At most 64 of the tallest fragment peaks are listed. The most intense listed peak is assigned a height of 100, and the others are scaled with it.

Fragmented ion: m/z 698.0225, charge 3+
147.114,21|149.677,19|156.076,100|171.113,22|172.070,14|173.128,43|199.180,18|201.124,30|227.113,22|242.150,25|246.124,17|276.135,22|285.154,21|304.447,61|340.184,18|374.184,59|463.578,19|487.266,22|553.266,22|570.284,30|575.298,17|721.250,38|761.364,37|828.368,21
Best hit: LGNVDAFQLADGLQYIFAH [fairly confident, 90%]
Theoretical neutral mass: 2091.0425 Da
Precursor error: +1.5 ppm
Explained intensity: 55%
Bond coverage: 7 of 18
Protein match: Pre-mRNA-processing-splicing factor 8 (PRPF8, Q6P2Q9)
Position in protein: 566-584
Taxon: Homo sapiens
Order taken from the database: L1-G2, V4-A6, F7-Y15
Fragment matches: 156.08 y1; 227.11 y2; 374.18 y3; 487.27 y4; 171.11 b2; 285.15 b3; 570.28 b6; 761.36 y6-NH3; 553.27 b6-NH3; 172.07 internal GN; 242.15 internal QL; 276.14 internal FQ

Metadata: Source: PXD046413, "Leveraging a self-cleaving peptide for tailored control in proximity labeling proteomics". Organism of origin: Homo sapiens. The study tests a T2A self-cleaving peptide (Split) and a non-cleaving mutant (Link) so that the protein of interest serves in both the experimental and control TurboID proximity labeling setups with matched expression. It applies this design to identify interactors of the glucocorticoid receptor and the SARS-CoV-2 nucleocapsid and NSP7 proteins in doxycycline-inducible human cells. Sample details: material: cells; extract: streptavidin pull-down of biotinylated proteins. Enzymatic digestion was performed using trypsin. Acquisition instrument: Q Exactive HF. Fragment m/z values are singly charged equivalents where a charge could be assigned, and as recorded otherwise.